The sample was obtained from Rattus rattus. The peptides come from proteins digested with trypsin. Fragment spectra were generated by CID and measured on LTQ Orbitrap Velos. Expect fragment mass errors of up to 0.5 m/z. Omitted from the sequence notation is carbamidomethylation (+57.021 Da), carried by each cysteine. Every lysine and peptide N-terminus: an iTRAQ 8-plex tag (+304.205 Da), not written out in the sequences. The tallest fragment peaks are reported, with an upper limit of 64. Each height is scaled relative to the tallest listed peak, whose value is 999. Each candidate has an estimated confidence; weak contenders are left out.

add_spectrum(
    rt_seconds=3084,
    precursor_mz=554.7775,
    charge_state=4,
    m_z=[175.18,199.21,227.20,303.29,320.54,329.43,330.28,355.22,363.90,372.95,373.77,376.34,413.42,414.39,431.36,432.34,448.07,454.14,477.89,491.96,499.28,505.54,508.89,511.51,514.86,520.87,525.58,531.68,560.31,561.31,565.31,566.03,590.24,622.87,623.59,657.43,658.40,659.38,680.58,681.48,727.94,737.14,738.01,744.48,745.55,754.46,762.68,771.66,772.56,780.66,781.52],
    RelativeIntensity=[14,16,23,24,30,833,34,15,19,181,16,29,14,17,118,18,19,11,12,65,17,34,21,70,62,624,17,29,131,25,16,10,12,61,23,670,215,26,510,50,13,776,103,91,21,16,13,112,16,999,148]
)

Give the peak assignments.
303.29 y2 | 431.36 y3 | 560.31 y4 | 657.43 y5 | 329.43 y5^2 | 744.48 y6 | 372.95 y6^2 | 376.34 b1 | 491.96 b6^2 | 622.87 b8^2 | 680.58 b9^2 | 737.14 b10^2 | 780.66 b11^2 | 771.66 b11-18^2 | 511.51 a2 | 432.34 y3 iso1 | 561.31 y4 iso1 | 658.40 y5 iso1 | 745.55 y6 iso1

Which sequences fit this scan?
AYTGREFDDLSPEQQR [0.99]

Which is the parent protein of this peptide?
Sarcoplasmic/endoplasmic reticulum calcium ATPase 3 (Atp2a3, P18596, Rattus norvegicus), residues 652 to 667.

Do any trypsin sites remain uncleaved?
1 altogether: after R5.